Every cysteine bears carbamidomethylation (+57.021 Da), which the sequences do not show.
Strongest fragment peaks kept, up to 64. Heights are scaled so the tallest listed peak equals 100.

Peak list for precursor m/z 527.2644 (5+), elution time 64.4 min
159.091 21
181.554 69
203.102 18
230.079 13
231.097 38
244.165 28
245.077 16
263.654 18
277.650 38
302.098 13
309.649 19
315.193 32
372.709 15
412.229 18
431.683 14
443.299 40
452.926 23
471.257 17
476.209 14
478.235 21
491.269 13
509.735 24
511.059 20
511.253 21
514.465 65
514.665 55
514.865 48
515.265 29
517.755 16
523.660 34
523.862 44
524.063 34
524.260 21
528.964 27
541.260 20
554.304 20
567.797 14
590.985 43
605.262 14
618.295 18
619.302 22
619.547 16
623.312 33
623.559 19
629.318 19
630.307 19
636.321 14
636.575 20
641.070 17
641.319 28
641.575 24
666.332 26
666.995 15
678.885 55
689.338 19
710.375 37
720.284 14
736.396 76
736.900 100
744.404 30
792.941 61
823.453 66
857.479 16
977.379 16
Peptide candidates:
1) AAKEAM[Oxidation]EDGEIDGNKVTLDWAKPK (very strong, 99%)
Elemental formula: C113H182N30O40S | Monoisotopic mass: 2631.2850 Da | Precursor mass error: +0.2 ppm | Organism: Mus musculus
Explained peaks:
  159.091 immonium W
  244.165 y2
  302.098 EDG internal
  309.649 b6^2+
  315.193 y5^2+
  372.709 y6^2+
  431.683 b8^2+
  443.299 y4
  452.926 y12^3+
  471.257 b5
  491.269 y13^3+
  514.465 precursor-64^5+
  514.665 precursor-64^5+ isotope
  514.865 precursor-64^5+ 2nd isotope
  523.660 precursor-18^5+
  523.862 precursor-17^5+
  524.063 precursor-17^5+ isotope
  524.260 precursor-17^5+ 2nd isotope
  528.964 y14^3+
  590.985 y16^3+
  618.295 b6
  630.307 b18^3+
  678.885 y12^2+
  736.396 y13^2+
  736.900 y13^2+ isotope
  744.404 y6
  792.941 y14^2+
  857.479 y7

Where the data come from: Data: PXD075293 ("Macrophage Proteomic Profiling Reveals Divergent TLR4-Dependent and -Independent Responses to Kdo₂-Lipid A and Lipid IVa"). This sample is of Mus musculus origin. The sample: strain: immortalized bone-marrow-derived macrophages (iBMDM); material: cells; genotype: AOAH knockout; treatment: Pam3CSK4 priming then transfected Kdo2-lipid A (double stimulation); time: 6 h priming then 24 h transfection. Proteins were proteolysed with trypsin. Fragmentation: HCD; instrument: LTQ Orbitrap Elite.